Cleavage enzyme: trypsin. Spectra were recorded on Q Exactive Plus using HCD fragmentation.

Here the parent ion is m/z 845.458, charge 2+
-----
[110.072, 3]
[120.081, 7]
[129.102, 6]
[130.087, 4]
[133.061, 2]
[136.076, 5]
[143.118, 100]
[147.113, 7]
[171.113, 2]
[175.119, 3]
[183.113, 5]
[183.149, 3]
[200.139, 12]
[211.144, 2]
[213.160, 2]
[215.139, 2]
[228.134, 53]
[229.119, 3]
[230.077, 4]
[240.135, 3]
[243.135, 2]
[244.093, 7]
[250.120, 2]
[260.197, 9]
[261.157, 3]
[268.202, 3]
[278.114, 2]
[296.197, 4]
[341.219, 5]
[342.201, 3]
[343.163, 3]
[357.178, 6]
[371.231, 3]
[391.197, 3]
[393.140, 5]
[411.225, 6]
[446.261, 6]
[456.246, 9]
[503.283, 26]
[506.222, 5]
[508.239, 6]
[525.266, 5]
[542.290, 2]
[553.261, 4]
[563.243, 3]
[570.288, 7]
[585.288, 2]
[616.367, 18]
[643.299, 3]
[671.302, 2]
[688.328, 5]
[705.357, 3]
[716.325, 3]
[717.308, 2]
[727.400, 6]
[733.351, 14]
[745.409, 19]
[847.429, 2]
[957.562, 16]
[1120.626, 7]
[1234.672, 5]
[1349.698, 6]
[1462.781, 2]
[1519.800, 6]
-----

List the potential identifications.
1. [Carbamidomethyl]-LGLDNYLVEIGGELK | 85%
2. something else | 15%

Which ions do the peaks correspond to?
143.12 [a1] | 228.13 [b2] | 503.28 [y5] | 745.41 [y7] | 616.37 [y6] | 957.56 [y9] | 733.35 [b6] | 200.14 [a2] | 456.25 [b4] | 260.20 [y2] | 147.11 [y1] | 244.09 [int. GGE] | 570.29 [b5] | 1120.63 [y10] | 357.18 [int. EIGG] | 129.10 [y1-H2O] | 1519.80 [y14] | 727.40 [y7-H2O] | 446.26 [y4] | 1349.70 [y12] | 136.08 [Y immonium] | 393.14 [int. DNY] | 506.22 [int. LDNY] | 341.22 [b3] | 1234.67 [y11] | 553.26 [b5-NH3] | 230.08 [int. DN] | 130.09 [y1-NH3] | 705.36 [a6] | 716.33 [b6-NH3] | 343.16 [int. LDN] | 342.20 [int. LVE] | 229.12 [int. LD] | 391.20 [int. NYL] | 371.23 [y3-H2O] | 171.11 [b1] | 278.11 [int. NY] | 215.14 [int. EI-CO] | 243.14 [int. EI] | 250.12 [int. NY-CO] | 1462.78 [y13] | 542.29 [a5] | 213.16 [int. LV]

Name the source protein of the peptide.
FAD:protein FMN transferase (A1507_02070, A0A177N371, Methylomonas koyamae), residues 190 to 204.